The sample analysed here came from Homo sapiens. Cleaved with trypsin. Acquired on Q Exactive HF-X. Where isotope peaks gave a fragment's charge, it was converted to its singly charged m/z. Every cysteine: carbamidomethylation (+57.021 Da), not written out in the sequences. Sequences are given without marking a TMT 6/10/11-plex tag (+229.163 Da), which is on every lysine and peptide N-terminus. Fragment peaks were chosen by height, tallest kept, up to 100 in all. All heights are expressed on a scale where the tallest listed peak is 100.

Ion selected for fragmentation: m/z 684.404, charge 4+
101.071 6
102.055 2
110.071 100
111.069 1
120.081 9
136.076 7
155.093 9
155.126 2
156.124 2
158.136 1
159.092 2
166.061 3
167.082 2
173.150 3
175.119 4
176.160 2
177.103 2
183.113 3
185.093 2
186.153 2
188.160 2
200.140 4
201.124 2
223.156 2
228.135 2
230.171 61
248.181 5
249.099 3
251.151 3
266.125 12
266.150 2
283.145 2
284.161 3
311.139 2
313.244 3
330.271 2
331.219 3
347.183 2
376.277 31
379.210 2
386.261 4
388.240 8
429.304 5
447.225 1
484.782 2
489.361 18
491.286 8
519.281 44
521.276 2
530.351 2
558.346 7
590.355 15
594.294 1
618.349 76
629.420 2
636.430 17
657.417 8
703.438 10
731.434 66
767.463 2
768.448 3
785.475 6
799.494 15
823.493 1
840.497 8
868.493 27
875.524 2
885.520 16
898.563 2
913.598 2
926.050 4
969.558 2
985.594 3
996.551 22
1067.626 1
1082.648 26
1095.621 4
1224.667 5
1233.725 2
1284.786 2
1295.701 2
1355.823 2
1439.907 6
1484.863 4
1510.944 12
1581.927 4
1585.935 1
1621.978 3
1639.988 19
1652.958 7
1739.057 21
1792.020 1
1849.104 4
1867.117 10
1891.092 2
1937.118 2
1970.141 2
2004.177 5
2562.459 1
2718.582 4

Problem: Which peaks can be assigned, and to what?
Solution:
- imm. Q, 101.071
- imm. E, 102.055
- imm. H, 110.071
- imm. F, 120.081
- imm. Y, 136.076
- internal PS-H2O, 167.082
- internal PS, 185.093
- internal QV-CO, 200.140
- internal IH-CO, 223.156
- internal QV, 228.135
- intact tag, 230.171
- internal IH, 251.151
- internal HQ, 266.125
- internal PSV-H2O, 266.150
- internal YF-CO, 283.145
- internal PSV, 284.161
- internal YF, 311.139
- b(1), 331.219
- y(1), 376.277
- internal IHQ, 379.210
- b(2), 388.240
- internal AK, 429.304
- internal PSVY, 447.225
- y(2), 489.361
- a(3), 491.286
- b(3), 519.281
- internal EAK, 558.346
- a(4), 590.355
- internal PSVYF, 594.294
- b(4), 618.349
- y(3), 636.430
- internal VEAK, 657.417
- a(5), 703.438
- b(5), 731.434
- y(4), 799.494
- a(6), 840.497
- b(6), 868.493
- y(5), 898.563
- y(6), 985.594
- b(7), 996.551
- a(8), 1067.626
- y(7), 1082.648
- b(8), 1095.621
- b(9), 1224.667
- b(10), 1295.701
- y(8), 1439.907
- y(9), 1510.944
- y(10)-H2O, 1621.978
- y(10), 1639.988
- b(11), 1652.958
- y(11), 1739.057
- y(12)-H2O, 1849.104
- y(12), 1867.117
- y(13), 2004.177

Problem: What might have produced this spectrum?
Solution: TGMVIHQVEAKPSVYFIK (near certain)